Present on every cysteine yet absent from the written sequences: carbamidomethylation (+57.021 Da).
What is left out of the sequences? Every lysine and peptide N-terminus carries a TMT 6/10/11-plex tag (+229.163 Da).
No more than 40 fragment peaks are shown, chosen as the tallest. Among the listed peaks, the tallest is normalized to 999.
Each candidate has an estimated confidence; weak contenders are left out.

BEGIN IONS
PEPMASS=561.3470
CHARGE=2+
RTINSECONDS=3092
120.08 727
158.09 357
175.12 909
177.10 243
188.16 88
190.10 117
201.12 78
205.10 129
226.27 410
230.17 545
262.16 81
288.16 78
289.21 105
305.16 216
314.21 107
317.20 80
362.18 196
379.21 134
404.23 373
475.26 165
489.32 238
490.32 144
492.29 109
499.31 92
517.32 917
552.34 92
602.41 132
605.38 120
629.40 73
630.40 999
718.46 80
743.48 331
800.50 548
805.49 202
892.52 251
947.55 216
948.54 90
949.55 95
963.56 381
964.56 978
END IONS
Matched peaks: {"630.40": "b_4", "517.32": "b_3", "175.12": "y_1", "120.08": "imm. F", "800.50": "b_6", "230.17": "whole tag", "404.23": "b_2", "158.09": "y_1-NH3", "743.48": "b_5", "177.10": "GF-CO internal", "489.32": "a_3", "305.16": "y_2-NH3", "805.49": "y_7", "362.18": "y_3-NH3", "475.26": "y_4-NH3", "379.21": "y_3", "602.41": "a_4", "205.10": "GF internal", "605.38": "y_5", "492.29": "y_4", "314.21": "SLL internal", "289.21": "a_1", "499.31": "b_3-H2O", "552.34": "precursor-H2O²⁺", "317.20": "b_1", "718.46": "y_6", "201.12": "SL internal"}
Assignment: SSLLLGFR
Probability correct: 99%
Formula: C49[13C]4H89N12[15N]O13
Monoisotopic mass: 1120.6807 Da
Precursor error: -1.1 ppm
Source protein: Leucine-rich PPR motif-containing protein, mitochondrial (LRPPRC, P42704)
Protein positions: 542-549
Protein's organism: Homo sapiens
Order not shown by the fragments: none

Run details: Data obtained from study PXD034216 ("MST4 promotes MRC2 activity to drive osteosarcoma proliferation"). This sample is of Homo sapiens origin. Sample conditions: strain: SaOS-2; material: osteosarcoma cells; tmt mix: MST4 overexpression and empty vector control, three replicates each. Protease for the digest: trypsin. Measured on Orbitrap Fusion (HCD).